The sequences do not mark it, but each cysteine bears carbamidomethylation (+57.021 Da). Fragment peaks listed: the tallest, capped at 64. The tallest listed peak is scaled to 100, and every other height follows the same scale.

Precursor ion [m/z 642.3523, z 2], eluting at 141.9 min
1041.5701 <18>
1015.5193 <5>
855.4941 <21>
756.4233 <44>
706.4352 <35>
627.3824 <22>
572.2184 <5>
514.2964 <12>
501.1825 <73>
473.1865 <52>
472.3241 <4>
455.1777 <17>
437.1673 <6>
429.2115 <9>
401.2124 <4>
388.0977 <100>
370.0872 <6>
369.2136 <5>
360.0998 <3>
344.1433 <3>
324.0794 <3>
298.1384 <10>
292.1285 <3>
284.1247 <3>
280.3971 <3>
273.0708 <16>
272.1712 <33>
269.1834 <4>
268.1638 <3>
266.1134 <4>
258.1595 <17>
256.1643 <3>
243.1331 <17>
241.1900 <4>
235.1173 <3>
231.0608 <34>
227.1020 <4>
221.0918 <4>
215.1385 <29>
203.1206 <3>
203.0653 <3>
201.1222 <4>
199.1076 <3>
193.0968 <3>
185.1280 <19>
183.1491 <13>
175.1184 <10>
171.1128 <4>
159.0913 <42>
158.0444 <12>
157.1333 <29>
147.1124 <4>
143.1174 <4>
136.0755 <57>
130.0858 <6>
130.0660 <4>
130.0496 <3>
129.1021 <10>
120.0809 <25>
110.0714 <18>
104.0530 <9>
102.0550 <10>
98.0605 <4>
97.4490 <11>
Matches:
* LEWVEIIEPR 99%
Monoisotopic mass: 1282.6921 Da
Species: Mus musculus
Stretches of unproven order: L1-E2
Peak assignments: 175.1184 y1; 272.1712 y2; 401.2124 y3; 514.2964 y4; 627.3824 y5; 756.4233 y6; 855.4941 y7; 1041.5701 y8; 243.1331 b2; 429.2115 b3; 215.1385 a2; 102.0550 imm E; 159.0913 imm W

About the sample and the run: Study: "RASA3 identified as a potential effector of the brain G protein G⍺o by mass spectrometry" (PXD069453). Sample origin: Mus musculus. The sample: material: whole brain lysate immunoprecipitate; treatment: control IgG IP; extract: gel plug in-gel tryptic digest. The digesting enzyme was trypsin. The instrument in this experiment was Q Exactive Plus.